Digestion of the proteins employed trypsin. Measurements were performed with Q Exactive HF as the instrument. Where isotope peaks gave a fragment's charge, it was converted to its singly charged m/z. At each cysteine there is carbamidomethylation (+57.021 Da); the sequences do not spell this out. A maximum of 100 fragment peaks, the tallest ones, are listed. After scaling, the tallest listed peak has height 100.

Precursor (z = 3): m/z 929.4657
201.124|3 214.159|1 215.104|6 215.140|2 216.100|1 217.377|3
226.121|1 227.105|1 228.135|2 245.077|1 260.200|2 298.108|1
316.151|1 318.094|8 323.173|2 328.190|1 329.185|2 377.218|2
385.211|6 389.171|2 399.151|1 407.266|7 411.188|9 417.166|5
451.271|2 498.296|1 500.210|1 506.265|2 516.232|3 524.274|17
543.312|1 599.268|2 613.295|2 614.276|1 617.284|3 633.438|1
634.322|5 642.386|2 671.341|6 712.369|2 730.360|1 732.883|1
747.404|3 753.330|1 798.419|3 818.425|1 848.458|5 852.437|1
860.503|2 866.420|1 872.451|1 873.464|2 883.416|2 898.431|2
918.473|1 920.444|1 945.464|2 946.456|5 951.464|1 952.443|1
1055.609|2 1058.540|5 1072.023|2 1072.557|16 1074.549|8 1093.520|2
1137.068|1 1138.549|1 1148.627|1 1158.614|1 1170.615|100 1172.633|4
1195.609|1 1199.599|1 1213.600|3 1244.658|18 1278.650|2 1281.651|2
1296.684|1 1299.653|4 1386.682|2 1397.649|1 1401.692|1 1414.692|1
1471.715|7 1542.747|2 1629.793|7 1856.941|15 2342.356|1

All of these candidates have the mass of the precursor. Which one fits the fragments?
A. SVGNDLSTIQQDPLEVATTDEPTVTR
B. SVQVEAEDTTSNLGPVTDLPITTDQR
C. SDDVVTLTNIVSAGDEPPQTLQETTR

C: SDDVVTLTNIVSAGDEPPQTLQETTR.

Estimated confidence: very high
Matched peaks: y10 1170.615, b12 1244.658, b3 318.094, y13 1471.715, y15 1629.793, internal DV 215.104, y5 634.322, b10 1058.540, y7 848.458, b4 417.166, y11 1299.653, y6 747.404, b5 516.232, internal VT 201.124, b6 617.284, y3 377.218, a4 389.171, internal LTN 329.185, y14 1542.747, internal PPQ 323.173, internal NI 228.135, y4 506.265, y11-H2O 1281.651, b6-H2O 599.268, internal TL 215.140, b9 945.464, b7-H2O 712.369, internal TN 216.100, b4-H2O 399.151, internal EP 227.105, y12 1414.692, internal DE 245.077, y12-NH3 1397.649, b7 730.360, internal PQ 226.121